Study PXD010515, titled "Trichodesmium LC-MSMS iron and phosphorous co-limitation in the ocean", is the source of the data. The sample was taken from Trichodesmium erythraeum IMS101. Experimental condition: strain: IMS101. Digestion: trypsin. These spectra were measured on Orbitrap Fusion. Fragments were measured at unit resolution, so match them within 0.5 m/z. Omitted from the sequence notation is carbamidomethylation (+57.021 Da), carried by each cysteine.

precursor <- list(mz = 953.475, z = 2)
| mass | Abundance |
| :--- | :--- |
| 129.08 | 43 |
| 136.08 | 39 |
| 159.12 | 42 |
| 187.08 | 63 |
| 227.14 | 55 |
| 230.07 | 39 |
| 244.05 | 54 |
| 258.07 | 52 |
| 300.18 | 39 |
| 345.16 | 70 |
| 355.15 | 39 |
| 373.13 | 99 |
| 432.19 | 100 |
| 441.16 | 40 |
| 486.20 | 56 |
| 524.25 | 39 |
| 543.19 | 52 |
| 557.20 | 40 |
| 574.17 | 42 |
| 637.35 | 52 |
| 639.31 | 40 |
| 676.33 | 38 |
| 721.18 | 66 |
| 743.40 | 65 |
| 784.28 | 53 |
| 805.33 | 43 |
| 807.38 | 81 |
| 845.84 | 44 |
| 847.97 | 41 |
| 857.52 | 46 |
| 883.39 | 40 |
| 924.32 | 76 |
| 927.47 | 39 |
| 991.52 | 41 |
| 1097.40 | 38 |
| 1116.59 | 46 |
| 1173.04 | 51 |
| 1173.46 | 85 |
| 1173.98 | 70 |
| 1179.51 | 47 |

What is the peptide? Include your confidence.
DAGEIIQGMAIAVNM[Oxidation]GATK
Confidence: firm
Next best: nothing close

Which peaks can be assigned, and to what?
373.13 b4; 807.38 y8; 345.16 a4; 187.08 b2; 486.20 b5; 244.05 b3; 784.28 b8; 637.35 y6; 1179.51 y12; 129.08 y1-18; 159.12 a2; 991.52 y10

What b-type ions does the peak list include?
b2, b3, b4, b5 and b8.